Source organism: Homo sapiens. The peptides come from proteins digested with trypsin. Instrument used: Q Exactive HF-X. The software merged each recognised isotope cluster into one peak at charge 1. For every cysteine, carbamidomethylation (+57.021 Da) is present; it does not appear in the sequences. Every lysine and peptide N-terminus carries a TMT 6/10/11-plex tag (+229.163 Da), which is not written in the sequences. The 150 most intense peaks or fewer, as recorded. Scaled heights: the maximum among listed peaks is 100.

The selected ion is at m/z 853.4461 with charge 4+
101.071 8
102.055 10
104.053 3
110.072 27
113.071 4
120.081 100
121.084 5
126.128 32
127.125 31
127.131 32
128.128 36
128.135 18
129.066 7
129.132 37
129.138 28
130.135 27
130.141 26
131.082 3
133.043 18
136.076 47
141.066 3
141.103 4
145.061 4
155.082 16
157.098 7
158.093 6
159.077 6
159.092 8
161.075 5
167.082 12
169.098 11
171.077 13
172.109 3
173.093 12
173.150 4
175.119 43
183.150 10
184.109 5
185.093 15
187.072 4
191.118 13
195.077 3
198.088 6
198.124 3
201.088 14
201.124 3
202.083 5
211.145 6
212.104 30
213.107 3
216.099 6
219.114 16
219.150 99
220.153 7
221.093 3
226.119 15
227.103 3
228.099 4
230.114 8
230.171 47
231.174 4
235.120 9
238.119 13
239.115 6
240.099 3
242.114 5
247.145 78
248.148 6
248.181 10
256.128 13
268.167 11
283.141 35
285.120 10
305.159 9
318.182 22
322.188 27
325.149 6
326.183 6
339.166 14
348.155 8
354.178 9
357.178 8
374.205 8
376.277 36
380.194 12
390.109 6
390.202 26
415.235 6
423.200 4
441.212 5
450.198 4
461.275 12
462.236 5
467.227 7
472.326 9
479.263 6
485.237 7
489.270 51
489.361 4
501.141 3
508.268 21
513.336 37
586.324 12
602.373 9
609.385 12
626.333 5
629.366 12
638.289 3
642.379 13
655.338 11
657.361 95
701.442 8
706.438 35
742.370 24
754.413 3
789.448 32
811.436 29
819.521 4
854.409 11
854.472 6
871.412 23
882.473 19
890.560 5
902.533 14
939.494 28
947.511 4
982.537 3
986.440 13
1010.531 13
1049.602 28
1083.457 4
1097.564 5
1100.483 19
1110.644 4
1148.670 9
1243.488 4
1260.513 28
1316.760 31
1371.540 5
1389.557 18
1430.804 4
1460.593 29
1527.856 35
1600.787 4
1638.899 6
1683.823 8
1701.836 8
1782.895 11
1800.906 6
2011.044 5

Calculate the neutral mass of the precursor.
M = (m/z − 1.00728) × 4 = 3409.755 Da.

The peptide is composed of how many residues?
It has 30 residues.

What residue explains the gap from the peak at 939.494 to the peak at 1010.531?
For a gap of 71.037, the match is alanine (A), with residue mass 71.037.

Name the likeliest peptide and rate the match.
CVPAPGAGASGGTSPSATQPNPAVFIFEHK (99%)

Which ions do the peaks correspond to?
101.07 [imm(Q)] | 102.06 [imm(E)] | 110.07 [imm(H)] | 120.08 [imm(F)] | 121.08 [imm(F) isotope] | 126.13 [tag reporter] | 127.13 [tag reporter] | 127.13 [tag reporter] | 128.13 [tag reporter] | 128.14 [tag reporter] | 129.13 [tag reporter] | 129.14 [tag reporter] | 130.14 [tag reporter] | 130.14 [tag reporter] | 133.04 [imm(C(cam))] | 198.09 [internal-GAS-H2O] | 202.08 [internal-SGG] | 216.10 [internal-GAS] | 226.12 [internal-APG] | 230.17 [whole tag] | 231.17 [whole tag isotope] | 238.12 [internal-PSA-H2O] | 256.13 [internal-PSA] | 268.17 [internal-VPA] | 283.14 [internal-NPA] | 318.18 [internal-AVF] | 354.18 [internal-PGAGA] | 357.18 [internal-PSAT] | 376.28 [y1] | 380.19 [internal-PNPA] | 390.20 [b1] | 415.24 [internal-PAVF] | 441.21 [internal-TQPN] | 461.28 [a2] | 479.26 [internal-PNPAV] | 485.24 [internal-PSATQ] | 489.27 [b2] | 513.34 [y2] | 586.32 [b3] | 626.33 [internal-PNPAVF] | 629.37 [a4] | 642.38 [y3] | 657.36 [b4] | 754.41 [b5] | 789.45 [y4] | 811.44 [b6] | 854.47 [a7] | 882.47 [b7] | 902.53 [y5] | 939.49 [b8] | 982.54 [a9] | 1010.53 [b9] | 1049.60 [y6] | 1097.56 [b10] | 1148.67 [y7] | 1316.76 [y9] | 1430.80 [y10] | 1527.86 [y11] | 1638.90 [y12-NH3]

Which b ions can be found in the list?
b1, b2, b3, b4, b5, b6, b7, b8, b9 and b10.

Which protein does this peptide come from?
TBC1 domain family member 4 (TBC1D4, O60343), residues 93 to 122.

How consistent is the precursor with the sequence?
Taking 853.4446 as the calculated m/z, the error equals +1.7 ppm.

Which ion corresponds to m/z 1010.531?
m/z 1010.531 is identified as b9, representing the first 9 residues (CVPAPGAGA), charge 1+.